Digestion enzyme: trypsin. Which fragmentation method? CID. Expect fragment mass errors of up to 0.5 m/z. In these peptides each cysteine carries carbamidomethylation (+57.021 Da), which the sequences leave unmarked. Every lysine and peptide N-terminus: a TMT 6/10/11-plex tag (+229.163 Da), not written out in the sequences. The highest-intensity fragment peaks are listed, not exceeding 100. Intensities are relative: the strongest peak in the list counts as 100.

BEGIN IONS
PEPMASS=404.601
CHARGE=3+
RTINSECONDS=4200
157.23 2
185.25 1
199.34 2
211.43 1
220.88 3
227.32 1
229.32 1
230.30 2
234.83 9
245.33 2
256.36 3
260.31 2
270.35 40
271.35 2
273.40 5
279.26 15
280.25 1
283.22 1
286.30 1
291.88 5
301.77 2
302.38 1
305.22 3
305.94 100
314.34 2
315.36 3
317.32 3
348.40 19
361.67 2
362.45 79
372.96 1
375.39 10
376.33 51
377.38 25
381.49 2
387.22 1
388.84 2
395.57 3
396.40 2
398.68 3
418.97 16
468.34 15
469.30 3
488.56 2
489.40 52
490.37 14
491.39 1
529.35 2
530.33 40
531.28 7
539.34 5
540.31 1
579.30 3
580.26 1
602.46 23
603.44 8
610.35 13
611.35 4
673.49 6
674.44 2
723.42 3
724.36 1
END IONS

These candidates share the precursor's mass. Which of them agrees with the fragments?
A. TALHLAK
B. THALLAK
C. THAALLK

C

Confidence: 99%
Matched peaks: 376.33 y1 | 489.40 y2 | 602.46 y3 | 301.77 y3++ | 673.49 y4 | 468.34 b2 | 234.83 b2++ | 539.34 b3 | 270.35 b3++ | 610.35 b4 | 305.94 b4++ | 723.42 b5 | 362.45 b5++ | 418.97 b6++ | 469.30 b2 iso1 | 490.37 y2 iso1 | 540.31 b3 iso1 | 603.44 y3 iso1 | 611.35 b4 iso1 | 674.44 y4 iso1 | 724.36 b5 iso1